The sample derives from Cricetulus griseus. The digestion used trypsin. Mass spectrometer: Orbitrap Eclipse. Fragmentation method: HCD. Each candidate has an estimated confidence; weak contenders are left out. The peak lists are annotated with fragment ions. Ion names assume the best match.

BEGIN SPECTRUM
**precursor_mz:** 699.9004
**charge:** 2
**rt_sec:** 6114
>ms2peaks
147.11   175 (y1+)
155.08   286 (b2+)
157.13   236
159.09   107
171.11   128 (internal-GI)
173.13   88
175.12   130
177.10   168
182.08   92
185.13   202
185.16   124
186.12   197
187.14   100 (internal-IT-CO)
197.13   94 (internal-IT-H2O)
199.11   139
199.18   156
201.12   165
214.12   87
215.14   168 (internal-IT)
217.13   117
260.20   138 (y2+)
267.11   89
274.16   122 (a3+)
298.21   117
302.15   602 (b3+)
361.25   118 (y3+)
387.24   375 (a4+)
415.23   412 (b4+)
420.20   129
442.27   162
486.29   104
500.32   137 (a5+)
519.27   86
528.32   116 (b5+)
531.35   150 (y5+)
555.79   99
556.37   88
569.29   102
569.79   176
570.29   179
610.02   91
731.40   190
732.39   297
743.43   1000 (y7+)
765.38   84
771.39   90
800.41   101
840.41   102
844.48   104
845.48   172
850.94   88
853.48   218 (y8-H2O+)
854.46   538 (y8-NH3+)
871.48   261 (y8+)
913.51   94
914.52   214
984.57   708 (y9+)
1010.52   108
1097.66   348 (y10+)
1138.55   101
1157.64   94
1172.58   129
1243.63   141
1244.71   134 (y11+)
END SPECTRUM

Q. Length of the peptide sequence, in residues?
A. A total of 13 residues.

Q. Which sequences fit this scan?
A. GPFLIQPDGITLK
Reliability: 0.99

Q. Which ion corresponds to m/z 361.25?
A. Ion: y3+. m/z: 361.25. Corresponds to the last 3 residues (TLK), charge 1+.

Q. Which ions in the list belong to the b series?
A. b2, b3, b4 and b5.

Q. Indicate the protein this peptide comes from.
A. Carboxypeptidase (Ctsa, A0A8C2MCT4), residues 112 to 124; it is shared, with other genes numbering 1.

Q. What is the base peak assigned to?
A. The ion y7+ gives the peak at m/z 743.43; it corresponds to the last 7 residues (PDGITLK), charge 1+.